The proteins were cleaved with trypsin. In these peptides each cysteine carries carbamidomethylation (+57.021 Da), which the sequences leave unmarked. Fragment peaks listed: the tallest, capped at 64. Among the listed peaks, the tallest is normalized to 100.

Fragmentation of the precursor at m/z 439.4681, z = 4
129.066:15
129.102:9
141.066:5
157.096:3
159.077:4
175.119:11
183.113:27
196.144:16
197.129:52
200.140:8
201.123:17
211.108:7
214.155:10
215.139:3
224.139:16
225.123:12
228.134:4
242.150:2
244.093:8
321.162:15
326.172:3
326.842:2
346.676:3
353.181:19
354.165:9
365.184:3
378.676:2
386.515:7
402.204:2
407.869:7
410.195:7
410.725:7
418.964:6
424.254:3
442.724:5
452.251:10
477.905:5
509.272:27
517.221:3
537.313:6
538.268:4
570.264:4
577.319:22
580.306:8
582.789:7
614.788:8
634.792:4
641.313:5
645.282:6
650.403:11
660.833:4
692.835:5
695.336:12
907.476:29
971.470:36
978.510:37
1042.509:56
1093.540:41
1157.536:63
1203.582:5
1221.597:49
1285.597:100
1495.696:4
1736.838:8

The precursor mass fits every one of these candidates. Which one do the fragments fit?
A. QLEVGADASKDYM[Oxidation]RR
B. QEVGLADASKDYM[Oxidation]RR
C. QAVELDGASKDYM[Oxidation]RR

The answer is A. Matched fragment ions of the b and y series: 14 for A, 11 for B and 7 for C.

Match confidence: confident
Peak assignments: internal-GA = 129.066; internal-VG-CO = 129.102; internal-AS-H2O = 141.066; internal-VG = 157.096; internal-AS = 159.077; y(1) = 175.119; a(2) = 214.155; b(2)-H2O = 224.139; b(2)-NH3 = 225.123; internal-VGA = 228.134; b(2) = 242.150; internal-GAD = 244.093; y(4) 2+ = 321.162; y(5)-CH4SO 2+ = 346.676; b(3)-H2O = 353.181; b(3)-NH3 = 354.165; y(5) 2+ = 378.676; y(9) 3+ = 386.515; y(10) 3+ = 410.195; y(6)-CH4SO 2+ = 410.725; y(6) 2+ = 442.724; b(4)-H2O = 452.251; b(5)-H2O = 509.272; y(9)-H2O 2+ = 570.264; y(4)-CH4SO = 577.319; b(6)-H2O = 580.306; y(10)-CH4SO 2+ = 582.789; y(10) 2+ = 614.788; y(11)-NH3 2+ = 634.792; y(4) = 641.313; y(12)-CH4SO 2+ = 660.833; y(12) 2+ = 692.835; b(7)-H2O = 695.336; y(7)-CH4SO = 907.476; y(7) = 971.470; y(8)-CH4SO = 978.510; y(8) = 1042.509; y(9)-CH4SO = 1093.540; y(9) = 1157.536; y(11)-CH4SO = 1221.597; y(11) = 1285.597; y(13)-H2O = 1495.696